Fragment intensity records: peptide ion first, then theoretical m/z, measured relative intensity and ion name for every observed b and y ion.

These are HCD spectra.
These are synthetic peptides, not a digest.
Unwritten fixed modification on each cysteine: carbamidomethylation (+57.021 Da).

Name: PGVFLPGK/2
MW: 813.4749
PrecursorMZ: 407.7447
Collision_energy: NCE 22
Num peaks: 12
147.113 14 y1
155.081 43 b2
204.134 11 y2
254.150 43 b3
301.187 82 y3
401.218 25 b4
414.271 16 y4
514.302 31 b5
561.340 46 y5
660.408 37 y6
668.377 6 b7
717.429 100 y7

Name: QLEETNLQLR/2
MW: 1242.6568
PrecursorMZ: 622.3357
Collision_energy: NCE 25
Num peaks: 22
175.119 27 y1
242.150 42 b2
288.203 40 y2
322.198 1 y5++
371.193 16 b3
372.722 4 y6++
416.262 56 y3
437.243 4 y7++
500.235 5 b4
501.764 6 y8++
529.346 37 y4
558.306 4 y9++
601.283 2 b5
643.389 63 y5
715.326 1 b6
744.436 87 y6
828.410 2 b7
873.479 63 y7
956.468 1 b8
1002.521 100 y8
1069.552 1 b9
1115.605 9 y9

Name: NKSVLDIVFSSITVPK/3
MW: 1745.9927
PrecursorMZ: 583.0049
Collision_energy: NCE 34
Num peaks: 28
147.113 8 y1
243.145 10 b2
244.166 98 y2
271.668 1 b5++
329.182 7 b6++
330.177 6 b3
343.234 15 y3
366.219 1 y7++
385.724 8 b7++
429.246 9 b4
435.258 3 b8++
439.753 3 y8++
444.282 17 y4
489.287 3 y9++
542.330 12 b5
552.308 2 b10++
557.366 11 y5
644.398 33 y6
657.357 99 b6
702.890 1 b13++
731.430 59 y7
752.424 12 b14++
770.441 100 b7
869.509 34 b8
878.498 77 y8
977.567 11 y9
1016.578 3 b9
1190.642 1 b11

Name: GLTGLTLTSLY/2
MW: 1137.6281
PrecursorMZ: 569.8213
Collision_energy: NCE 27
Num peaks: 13
171.113 12 b2
182.081 100 y1
272.160 10 b3
295.165 22 y2
329.182 6 b4
382.197 7 y3
442.266 12 b5
483.245 7 y4
543.314 5 b6
596.329 5 y5
656.398 5 b7
697.377 7 y6
844.477 9 b9

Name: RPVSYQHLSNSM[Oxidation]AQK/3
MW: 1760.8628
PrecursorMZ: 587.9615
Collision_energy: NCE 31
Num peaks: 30
147.113 16 y1
254.161 1 b2
275.171 7 y2
346.208 8 y3
353.230 3 b3
366.195 6 b6++
434.725 85 b7++
440.262 8 b4
491.267 26 b8++
493.244 3 y4
516.251 11 y9++
534.783 15 b9++
580.276 6 y5
580.280 6 y10++
591.804 12 b10++
603.325 17 b5
635.320 20 b11++
694.319 10 y6
705.328 2 y12++
708.838 16 b12++
731.383 100 b6
744.357 13 b13++
781.351 58 y7
803.388 5 y14++
808.386 4 b14++
868.442 22 b7
894.435 25 y8
981.526 5 b8
1031.494 6 y9
1068.558 2 b9

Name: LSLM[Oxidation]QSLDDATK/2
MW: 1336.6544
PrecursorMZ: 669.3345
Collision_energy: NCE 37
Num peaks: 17
147.113 35 y1
201.123 54 b2
248.160 51 y2
314.207 12 b3
319.198 50 y3
434.225 55 y4
461.243 8 b4
512.734 14 y9++
549.251 50 y5
569.276 2 y10++
589.301 1 b5
662.336 43 y6
749.368 100 y7
877.426 45 y8
1024.462 25 y9
1137.546 5 y10
1224.578 5 y11

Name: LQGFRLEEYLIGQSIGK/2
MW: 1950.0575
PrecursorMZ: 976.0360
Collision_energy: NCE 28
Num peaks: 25
147.113 21 y1
204.134 66 y2
242.150 14 b2
299.171 13 b3
317.218 33 y3
404.250 53 y4
568.790 31 b9++
589.330 100 y6
625.332 28 b10++
702.414 28 y7
815.499 14 y8
817.930 10 b14++
844.468 17 b7
855.465 11 y15++
973.510 30 b8
978.562 9 y9
1107.604 11 y10
1136.573 22 b9
1249.658 75 b10
1362.742 89 b11
1419.763 29 b12
1547.822 33 b13
1634.854 27 b14
1747.938 31 b15
1804.959 11 b16

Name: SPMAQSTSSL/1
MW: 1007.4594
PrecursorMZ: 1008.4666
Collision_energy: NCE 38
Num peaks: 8
132.102 3 y1
185.092 65 b2
219.134 11 y2
306.166 6 y3
316.133 82 b3
387.170 100 b4
515.228 27 b5
602.260 4 b6